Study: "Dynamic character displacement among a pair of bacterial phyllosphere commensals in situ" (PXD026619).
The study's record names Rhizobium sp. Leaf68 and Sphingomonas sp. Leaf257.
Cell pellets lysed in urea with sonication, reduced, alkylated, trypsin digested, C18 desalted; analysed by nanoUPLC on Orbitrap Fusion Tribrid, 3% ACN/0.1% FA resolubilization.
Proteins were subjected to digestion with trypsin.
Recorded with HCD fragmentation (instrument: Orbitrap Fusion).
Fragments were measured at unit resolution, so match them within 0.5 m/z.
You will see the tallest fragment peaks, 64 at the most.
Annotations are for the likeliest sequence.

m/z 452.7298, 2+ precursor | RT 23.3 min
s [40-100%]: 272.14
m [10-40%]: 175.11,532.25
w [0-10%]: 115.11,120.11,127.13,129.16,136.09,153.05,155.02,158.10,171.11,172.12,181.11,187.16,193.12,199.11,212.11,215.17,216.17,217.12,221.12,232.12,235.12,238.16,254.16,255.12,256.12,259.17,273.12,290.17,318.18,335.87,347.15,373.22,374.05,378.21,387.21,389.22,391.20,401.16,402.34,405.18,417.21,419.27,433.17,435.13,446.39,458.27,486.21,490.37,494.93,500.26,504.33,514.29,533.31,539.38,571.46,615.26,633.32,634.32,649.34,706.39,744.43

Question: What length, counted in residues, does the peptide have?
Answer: The peptide has 8 residues.

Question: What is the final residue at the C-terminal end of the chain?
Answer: R = arginine.

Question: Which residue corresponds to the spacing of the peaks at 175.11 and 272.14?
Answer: They sit 97.03 apart, and that matches proline (P) (residue mass 97.05).

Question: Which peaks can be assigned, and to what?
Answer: 175.11 is y1 +R, 272.14 is y2 +P, 486.21 is y4 +VD, 706.39 is y6 +GY, 199.11 is b2 +TP, 256.12 is b3 +G, 419.27 is b4 +Y, 633.32 is b6 +VD, 254.16 is y2-H2O, 255.12 is y2-NH3, 238.16 is b3-H2O, 615.26 is b6-H2O, 171.11 is a2, 391.20 is a4, 136.09 is imm Y, 634.32 is b6 13C

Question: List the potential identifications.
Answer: TPGYVDPR
Confidence: almost certain
Runners-up: n/a